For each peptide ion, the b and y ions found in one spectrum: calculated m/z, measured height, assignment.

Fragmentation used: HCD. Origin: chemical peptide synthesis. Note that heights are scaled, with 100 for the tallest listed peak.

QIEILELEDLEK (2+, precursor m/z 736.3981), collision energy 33
  [147.113, 14] y1
  [242.150, 25] b2
  [276.155, 14] y2
  [371.193, 28] b3
  [389.239, 22] y3
  [484.277, 8] b4
  [504.266, 28] y4
  [597.361, 1] b5
  [633.309, 24] y5
  [726.403, 1] b6
  [746.393, 46] y6
  [875.436, 65] y7
  [988.520, 100] y8
  [1083.557, 3] b9
  [1101.604, 33] y9
  [1230.646, 57] y10
  [1343.730, 3] y11

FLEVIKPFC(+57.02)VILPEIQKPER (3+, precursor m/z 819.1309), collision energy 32
  [175.119, 8] y1
  [261.160, 15] b2
  [390.202, 16] b3
  [401.214, 12] y3
  [489.271, 17] b4
  [498.777, 34] y8^2
  [529.309, 8] y4
  [555.319, 12] y9^2
  [567.804, 6] b9^2
  [602.355, 8] b5
  [617.339, 8] b10^2
  [657.368, 7] y5
  [770.452, 10] y6
  [863.471, 9] y14^2
  [899.495, 8] y7
  [927.519, 10] y15^2
  [984.061, 4] y16^2
  [996.547, 100] y8
  [1098.116, 7] y18^2
  [1109.631, 18] y9
  [1134.602, 9] b9
  [1222.715, 7] y10
  [1233.670, 18] b10
  [1346.754, 4] b11

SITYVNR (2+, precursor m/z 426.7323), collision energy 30
  [175.119, 7] y1
  [201.123, 15] b2
  [276.150, 1] y4^2
  [289.162, 4] y2
  [302.171, 3] b3
  [326.674, 1] y5^2
  [388.230, 18] y3
  [551.294, 23] y4
  [652.341, 100] y5
  [678.346, 1] b6

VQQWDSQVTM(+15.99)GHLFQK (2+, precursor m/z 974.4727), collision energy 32
  [228.134, 100] b2
  [275.171, 33] y2
  [356.193, 67] b3
  [422.240, 24] y3
  [535.324, 28] y4
  [729.404, 32] y6
  [977.487, 66] y8
  [1076.556, 42] y9
  [1291.646, 41] y11
  [1406.673, 30] y12
  [1592.753, 24] y13

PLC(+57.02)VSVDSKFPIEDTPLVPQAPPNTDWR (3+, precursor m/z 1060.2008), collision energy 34
  [175.119, 7] y1
  [211.144, 35] b2
  [361.198, 58] y2
  [371.175, 30] b3
  [394.688, 2] y6^2
  [443.214, 11] y7^2
  [470.243, 13] b4
  [476.225, 2] y3
  [557.275, 9] b5
  [591.289, 9] y10^2
  [615.813, 2] b11^2
  [656.344, 4] b6
  [672.355, 1] b12^2
  [691.316, 1] y5
  [771.371, 9] b7
  [788.369, 9] y6
  [794.390, 3] b14^2
  [844.914, 5] b15^2
  [858.403, 3] b8
  [885.421, 55] y7
  [893.440, 4] b16^2
  [918.450, 2] y16^2
  [956.458, 19] y8
  [986.498, 5] b9
  [1084.517, 4] y9
  [1133.566, 10] b10
  [1181.570, 100] y10
  [1230.619, 2] b11
  [1280.638, 6] y11
  [1343.703, 4] b12
  [1393.722, 2] y12
  [1472.745, 2] b13
  [1490.775, 7] y13
  [1688.820, 2] b15